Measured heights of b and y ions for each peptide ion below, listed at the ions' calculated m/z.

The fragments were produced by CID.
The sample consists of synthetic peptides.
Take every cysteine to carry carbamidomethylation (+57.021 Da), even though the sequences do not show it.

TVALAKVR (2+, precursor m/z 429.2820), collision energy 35
- mz:175.119 int:70 <y1>
- mz:201.123 int:240 <b2>
- mz:237.163 int:10 <y4 2+>
- mz:272.160 int:180 <b3>
- mz:274.187 int:60 <y2>
- mz:293.705 int:50 <y5 2+>
- mz:329.224 int:999 <y6 2+>
- mz:378.758 int:100 <y7 2+>
- mz:385.245 int:60 <b4>
- mz:402.282 int:200 <y3>
- mz:456.282 int:20 <b5>
- mz:473.319 int:400 <y4>
- mz:586.404 int:230 <y5>
- mz:657.441 int:789 <y6>
- mz:683.445 int:60 <b7>

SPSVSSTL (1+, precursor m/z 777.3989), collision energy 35
- mz:233.150 int:50 <y2>
- mz:272.124 int:100 <b3>
- mz:320.182 int:25 <y3>
- mz:371.193 int:749 <b4>
- mz:407.214 int:125 <y4>
- mz:458.225 int:974 <b5>
- mz:506.282 int:400 <y5>
- mz:545.257 int:375 <b6>
- mz:593.314 int:524 <y6>
- mz:646.304 int:999 <b7>
- mz:690.367 int:150 <y7>

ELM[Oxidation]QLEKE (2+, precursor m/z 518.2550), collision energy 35
- mz:148.060 int:30 <y1>
- mz:243.134 int:30 <b2>
- mz:276.155 int:999 <y2>
- mz:390.169 int:30 <b3>
- mz:397.192 int:160 <y6 2+>
- mz:405.198 int:370 <y3>
- mz:444.728 int:60 <b7 2+>
- mz:453.734 int:90 <y7 2+>
- mz:631.312 int:50 <b5>
- mz:646.341 int:160 <y5>
- mz:760.355 int:170 <b6>
- mz:793.376 int:90 <y6>
- mz:888.450 int:70 <b7>

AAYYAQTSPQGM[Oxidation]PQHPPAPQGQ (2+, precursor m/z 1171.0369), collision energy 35
- mz:429.209 int:140 <y4>
- mz:469.208 int:20 <b4>
- mz:540.245 int:40 <b5>
- mz:597.299 int:20 <y6>
- mz:668.304 int:40 <b6>
- mz:694.352 int:220 <y7>
- mz:743.349 int:50 <y14 2+>
- mz:769.352 int:100 <b7>
- mz:786.865 int:20 <y15 2+>
- mz:831.411 int:110 <y8>
- mz:837.389 int:20 <y16 2+>
- mz:856.384 int:110 <b8>
- mz:901.418 int:110 <y17 2+>
- mz:936.937 int:140 <y18 2+>
- mz:956.936 int:20 <b18 2+>
- mz:1018.468 int:90 <y19 2+>
- mz:1056.522 int:999 <y10>
- mz:1069.492 int:100 <b20 2+>
- mz:1081.495 int:70 <b10>
- mz:1098.002 int:90 <b21 2+>
- mz:1100.000 int:90 <y20 2+>
- mz:1138.516 int:110 <b11>
- mz:1203.557 int:60 <y11>
- mz:1260.579 int:220 <y12>
- mz:1285.552 int:360 <b12>
- mz:1388.638 int:20 <y13>
- mz:1485.690 int:939 <y14>
- mz:1510.663 int:60 <b14>
- mz:1572.722 int:410 <y15>
- mz:1647.722 int:100 <b15>
- mz:1673.770 int:180 <y16>
- mz:1801.829 int:30 <y17>
- mz:1872.866 int:20 <y18>
- mz:1912.865 int:230 <b18>

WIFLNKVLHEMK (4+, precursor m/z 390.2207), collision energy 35
- mz:147.113 int:50 <y1>
- mz:204.102 int:10 <y3 2+>
- mz:252.807 int:10 <y6 3+>
- mz:272.631 int:170 <y4 2+>
- mz:278.153 int:100 <y2>
- mz:295.506 int:30 <y7 3+>
- mz:300.171 int:110 <b2>
- mz:329.173 int:70 <y5 2+>
- mz:333.520 int:80 <y8 3+>
- mz:371.215 int:80 <y9 3+>
- mz:378.707 int:549 <y6 2+>
- mz:384.562 int:50 <b9 3+>
- mz:407.196 int:70 <y3>
- mz:420.237 int:819 <y10 3+>
- mz:427.577 int:50 <b10 3+>
- mz:442.755 int:250 <y7 2+>
- mz:447.239 int:30 <b3>
- mz:457.932 int:999 <y11 3+>
- mz:471.257 int:340 <b11 3+>
- mz:499.776 int:110 <y8 2+>
- mz:507.810 int:20 <b8 2+>
- mz:544.255 int:70 <y4>
- mz:556.318 int:410 <y9 2+>
- mz:629.852 int:220 <y10 2+>
- mz:657.339 int:30 <y5>
- mz:756.407 int:20 <y6>

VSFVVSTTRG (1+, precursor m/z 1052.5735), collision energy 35
- mz:333.188 int:30 <y3>
- mz:334.176 int:100 <b3>
- mz:433.245 int:320 <b4>
- mz:434.236 int:70 <y4>
- mz:521.268 int:80 <y5>
- mz:532.313 int:130 <b5>
- mz:619.345 int:50 <b6>
- mz:620.336 int:60 <y6>
- mz:719.405 int:80 <y7>
- mz:720.393 int:50 <b7>
- mz:821.440 int:20 <b8>
- mz:866.473 int:150 <y8>
- mz:953.505 int:50 <y9>
- mz:977.541 int:999 <b9>

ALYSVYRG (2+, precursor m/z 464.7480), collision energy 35
- mz:185.128 int:280 <b2>
- mz:232.140 int:40 <y2>
- mz:348.192 int:220 <b3>
- mz:372.687 int:649 <y6 2+>
- mz:395.204 int:659 <y3>
- mz:427.232 int:629 <b7 2+>
- mz:429.229 int:30 <y7 2+>
- mz:435.224 int:130 <b4>
- mz:494.272 int:230 <y4>
- mz:534.292 int:260 <b5>
- mz:581.304 int:589 <y5>
- mz:697.356 int:30 <b6>
- mz:744.367 int:999 <y6>

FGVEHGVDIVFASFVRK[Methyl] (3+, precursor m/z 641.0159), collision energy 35
- mz:205.097 int:30 <b2>
- mz:285.637 int:20 <b5 2+>
- mz:304.166 int:30 <b3>
- mz:317.230 int:10 <y2>
- mz:325.703 int:20 <y5 2+>
- mz:361.221 int:20 <y6 2+>
- mz:416.298 int:20 <y3>
- mz:421.196 int:20 <b8 2+>
- mz:433.208 int:40 <b4>
- mz:434.756 int:100 <y7 2+>
- mz:477.738 int:20 <b9 2+>
- mz:484.290 int:40 <y8 2+>
- mz:527.272 int:50 <b10 2+>
- mz:540.832 int:220 <y9 2+>
- mz:563.366 int:50 <y4>
- mz:570.267 int:120 <b5>
- mz:598.345 int:40 <y10 2+>
- mz:600.806 int:30 <b11 2+>
- mz:627.289 int:30 <b6>
- mz:647.880 int:10 <y11 2+>
- mz:650.398 int:90 <y5>
- mz:676.390 int:759 <y12 2+>
- mz:721.436 int:80 <y6>
- mz:726.357 int:30 <b7>
- mz:744.920 int:999 <y13 2+>
- mz:809.441 int:450 <y14 2+>
- mz:841.384 int:90 <b8>
- mz:858.975 int:100 <y15 2+>
- mz:868.504 int:110 <y7>
- mz:880.960 int:120 <b16 2+>
- mz:887.486 int:110 <y16 2+>
- mz:954.468 int:60 <b9>
- mz:967.572 int:20 <y8>
- mz:1053.536 int:60 <b10>
- mz:1080.656 int:10 <y9>